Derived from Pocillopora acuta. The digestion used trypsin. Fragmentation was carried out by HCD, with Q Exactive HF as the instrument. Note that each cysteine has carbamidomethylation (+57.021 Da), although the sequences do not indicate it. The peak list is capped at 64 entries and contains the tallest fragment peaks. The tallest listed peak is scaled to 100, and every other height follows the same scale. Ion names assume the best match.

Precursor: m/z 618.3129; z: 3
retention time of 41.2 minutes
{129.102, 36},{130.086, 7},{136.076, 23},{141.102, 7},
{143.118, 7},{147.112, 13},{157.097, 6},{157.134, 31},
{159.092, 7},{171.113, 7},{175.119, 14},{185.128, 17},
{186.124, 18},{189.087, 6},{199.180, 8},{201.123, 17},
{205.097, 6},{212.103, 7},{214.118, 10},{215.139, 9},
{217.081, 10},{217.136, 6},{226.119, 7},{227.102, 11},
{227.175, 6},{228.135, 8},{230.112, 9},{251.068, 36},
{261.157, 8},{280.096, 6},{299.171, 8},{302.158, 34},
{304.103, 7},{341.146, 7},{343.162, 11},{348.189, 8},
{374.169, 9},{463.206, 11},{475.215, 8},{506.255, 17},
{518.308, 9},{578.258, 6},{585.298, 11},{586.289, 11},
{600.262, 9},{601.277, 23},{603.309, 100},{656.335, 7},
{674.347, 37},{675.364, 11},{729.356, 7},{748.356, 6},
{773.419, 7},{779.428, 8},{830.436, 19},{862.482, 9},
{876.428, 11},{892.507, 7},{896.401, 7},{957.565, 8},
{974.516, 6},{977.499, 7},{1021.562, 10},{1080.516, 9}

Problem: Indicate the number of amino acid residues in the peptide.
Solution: Its length is 18 residues.

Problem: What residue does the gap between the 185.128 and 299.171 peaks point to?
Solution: The gap is 114.043, which matches asparagine (N), residue mass 114.043.

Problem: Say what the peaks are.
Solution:
| m/z | ion |
|---|---|
| 147.11 | y1 |
| 261.16 | y2 |
| 348.19 | y3 |
| 506.26 | y5 |
| 603.31 | y6 |
| 302.16 | y6 2+ |
| 674.35 | y7 |
| 773.42 | y8 |
| 830.44 | y9 |
| 977.50 | y10 |
| 185.13 | b2 |
| 299.17 | b3 |
| 729.36 | b7 |
| 876.43 | b8 |
| 1080.52 | b10 |
| 129.10 | y1-H2O |
| 130.09 | y1-NH3 |
| 585.30 | y6-H2O |
| 586.29 | y6-NH3 |
| 656.34 | y7-H2O |
| 157.13 | a2 |
| 143.12 | VA-CO internal |
| 157.10 | GV internal |
| 171.11 | VA internal |
| 189.09 | TS internal |
| 205.10 | FG internal |
| 212.10 | NP internal |
| 226.12 | APG internal |
| 227.10 | PE internal |
| 228.14 | IN internal |
| 341.15 | NPE internal |
| 343.16 | PGTS internal |
| 374.17 | PEF internal |
| 578.26 | PEFGF internal |

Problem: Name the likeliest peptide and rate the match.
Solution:
- AINPEFGFFGVAPGTSNK, probability 0.99

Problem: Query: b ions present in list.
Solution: b2, b3, b7, b8 and b10.